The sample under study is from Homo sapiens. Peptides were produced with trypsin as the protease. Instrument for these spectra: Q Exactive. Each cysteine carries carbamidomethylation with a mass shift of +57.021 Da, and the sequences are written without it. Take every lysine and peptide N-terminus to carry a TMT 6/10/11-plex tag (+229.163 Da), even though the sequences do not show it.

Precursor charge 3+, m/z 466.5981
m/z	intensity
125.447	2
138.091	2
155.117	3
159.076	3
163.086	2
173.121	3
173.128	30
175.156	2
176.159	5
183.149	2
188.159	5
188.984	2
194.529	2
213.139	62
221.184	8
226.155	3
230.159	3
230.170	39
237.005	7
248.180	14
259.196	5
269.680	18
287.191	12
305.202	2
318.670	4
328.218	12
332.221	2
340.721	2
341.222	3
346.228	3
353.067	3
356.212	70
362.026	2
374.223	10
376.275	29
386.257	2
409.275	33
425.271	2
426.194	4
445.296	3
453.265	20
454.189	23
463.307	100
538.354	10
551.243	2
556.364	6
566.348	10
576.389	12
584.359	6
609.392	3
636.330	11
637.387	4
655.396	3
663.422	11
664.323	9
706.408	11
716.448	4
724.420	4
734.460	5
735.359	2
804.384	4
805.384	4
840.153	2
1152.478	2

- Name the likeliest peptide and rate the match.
  GS(ph)PLASISK
ID confidence: firm, 99%
Alternatives: none in contention

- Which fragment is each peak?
  376.275 → y1
463.307 → y2
576.389 → y3
663.422 → y4
734.460 → y5
287.191 → b1
454.189 → b2
551.243 → b3
664.323 → b4
735.359 → b5
445.296 → y2-H2O
716.448 → y5-H2O
356.212 → b2-H3PO4
453.265 → b3-H3PO4
566.348 → b4-H3PO4
637.387 → b5-H3PO4
724.420 → b6-H3PO4
804.384 → b6-H2O
259.196 → a1
426.194 → a2
636.330 → a4
159.076 → int. AS
230.170 → tag ion

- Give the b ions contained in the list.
  b1, b2, b3, b4 and b5.

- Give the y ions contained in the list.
  y1, y2, y3, y4 and y5.

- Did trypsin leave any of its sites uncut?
  No missed cleavages.

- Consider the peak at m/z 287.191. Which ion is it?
  The ion at m/z 287.191 is b1, corresponding to the first residue (G), charge 1+.